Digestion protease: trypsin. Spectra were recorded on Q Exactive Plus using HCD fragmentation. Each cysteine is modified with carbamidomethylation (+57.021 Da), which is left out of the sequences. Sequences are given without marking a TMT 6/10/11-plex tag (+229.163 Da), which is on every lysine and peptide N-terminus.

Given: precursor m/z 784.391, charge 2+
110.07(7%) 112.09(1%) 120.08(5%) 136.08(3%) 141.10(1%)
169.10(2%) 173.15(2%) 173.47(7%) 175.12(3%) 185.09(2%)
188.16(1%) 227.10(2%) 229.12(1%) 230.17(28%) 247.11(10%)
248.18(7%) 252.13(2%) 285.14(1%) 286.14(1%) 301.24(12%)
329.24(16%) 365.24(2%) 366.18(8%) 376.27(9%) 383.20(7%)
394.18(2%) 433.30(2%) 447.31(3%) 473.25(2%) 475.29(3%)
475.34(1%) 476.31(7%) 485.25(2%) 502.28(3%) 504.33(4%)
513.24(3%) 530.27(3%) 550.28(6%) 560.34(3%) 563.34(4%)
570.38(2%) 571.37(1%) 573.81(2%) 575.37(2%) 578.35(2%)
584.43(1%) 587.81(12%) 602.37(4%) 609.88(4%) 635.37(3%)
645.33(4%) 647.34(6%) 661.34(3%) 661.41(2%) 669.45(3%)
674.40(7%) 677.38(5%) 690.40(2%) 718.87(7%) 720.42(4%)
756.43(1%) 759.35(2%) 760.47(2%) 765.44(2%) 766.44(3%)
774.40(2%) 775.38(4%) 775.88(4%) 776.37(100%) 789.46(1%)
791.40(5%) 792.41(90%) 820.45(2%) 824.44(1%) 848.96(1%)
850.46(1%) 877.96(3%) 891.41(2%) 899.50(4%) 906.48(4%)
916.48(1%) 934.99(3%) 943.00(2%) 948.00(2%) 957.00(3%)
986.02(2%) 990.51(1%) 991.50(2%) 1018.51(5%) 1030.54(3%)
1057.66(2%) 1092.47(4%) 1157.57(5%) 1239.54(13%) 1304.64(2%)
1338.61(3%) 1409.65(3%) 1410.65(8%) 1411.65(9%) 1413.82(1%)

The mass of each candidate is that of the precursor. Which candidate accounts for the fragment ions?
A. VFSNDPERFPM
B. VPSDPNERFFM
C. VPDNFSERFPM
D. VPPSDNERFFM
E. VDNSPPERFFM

A (VFSNDPERFPM).

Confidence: 99%
Fragment assignments: 112.09 Imm-R-NH3 | 120.08 Imm-F | 227.10 internal PE | 230.17 tag ion | 247.11 y2 | 301.24 a1 | 329.24 b1 | 383.20 internal PER | 394.18 y3 | 476.31 b2 | 530.27 internal PERF | 550.28 y4 | 563.34 b3 | 587.81 b8++ | 661.34 b9++ | 677.38 b4 | 759.35 y6-NH3 | 774.40 b5-H2O | 775.38 precursor-H2O++ | 775.88 precursor-NH3++ | 776.37 y6 | 792.41 b5 | 891.41 y7 | 990.51 a7 | 1018.51 b7 | 1092.47 y9 | 1157.57 b8-NH3 | 1239.54 y10 | 1304.64 b9-NH3